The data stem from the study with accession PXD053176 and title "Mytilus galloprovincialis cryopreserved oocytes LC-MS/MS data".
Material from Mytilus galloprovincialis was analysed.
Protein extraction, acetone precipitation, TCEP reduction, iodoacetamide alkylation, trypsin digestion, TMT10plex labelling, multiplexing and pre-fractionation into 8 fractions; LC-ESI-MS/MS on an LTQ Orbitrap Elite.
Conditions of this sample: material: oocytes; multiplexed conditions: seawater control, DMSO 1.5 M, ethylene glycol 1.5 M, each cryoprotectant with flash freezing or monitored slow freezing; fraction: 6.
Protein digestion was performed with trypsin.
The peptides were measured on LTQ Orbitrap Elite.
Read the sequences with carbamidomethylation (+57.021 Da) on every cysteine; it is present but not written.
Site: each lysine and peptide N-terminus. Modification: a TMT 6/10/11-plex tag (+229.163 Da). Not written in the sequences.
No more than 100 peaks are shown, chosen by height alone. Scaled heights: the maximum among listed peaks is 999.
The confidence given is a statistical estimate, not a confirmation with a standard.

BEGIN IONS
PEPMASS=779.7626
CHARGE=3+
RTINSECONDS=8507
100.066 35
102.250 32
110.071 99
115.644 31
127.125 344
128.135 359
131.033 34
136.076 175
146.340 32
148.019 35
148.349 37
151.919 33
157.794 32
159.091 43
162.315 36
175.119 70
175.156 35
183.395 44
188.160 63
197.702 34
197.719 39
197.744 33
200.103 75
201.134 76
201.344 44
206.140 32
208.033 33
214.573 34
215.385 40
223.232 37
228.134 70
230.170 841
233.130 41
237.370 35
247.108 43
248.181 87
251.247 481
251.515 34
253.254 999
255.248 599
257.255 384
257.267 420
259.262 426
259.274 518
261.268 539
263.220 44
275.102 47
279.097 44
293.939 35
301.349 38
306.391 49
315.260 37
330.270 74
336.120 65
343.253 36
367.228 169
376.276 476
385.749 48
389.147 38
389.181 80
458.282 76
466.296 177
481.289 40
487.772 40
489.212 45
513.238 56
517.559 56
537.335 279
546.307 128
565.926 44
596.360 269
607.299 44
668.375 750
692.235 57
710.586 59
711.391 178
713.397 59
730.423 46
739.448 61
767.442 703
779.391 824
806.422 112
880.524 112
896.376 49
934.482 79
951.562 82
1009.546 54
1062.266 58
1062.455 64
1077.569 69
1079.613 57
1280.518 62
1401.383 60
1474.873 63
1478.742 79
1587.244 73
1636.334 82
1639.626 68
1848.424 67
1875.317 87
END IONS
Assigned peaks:
ion	m/z
Imm-H	110.071
reporter ion	127.125
reporter ion	128.135
Imm-Y	136.076
whole tag	230.170
YDG internal	336.120
b1	367.228
y1	376.276
b2	466.296
b3	537.335
y3	596.360
b4	668.375
y4	711.391
a5	739.448
b5	767.442
b6	880.524
b7	951.562
y8-H2O	1077.569
b8	1079.613
Putative peptide: HVAMVIAQYDGLVDGYK, 0.99
PTMs: only the fixed ones
Molecular formula: C101[13C]8H171N23[15N]2O29S
Calculated monoisotopic mass: 2336.2604 Da
Share of listed intensity explained: 37%
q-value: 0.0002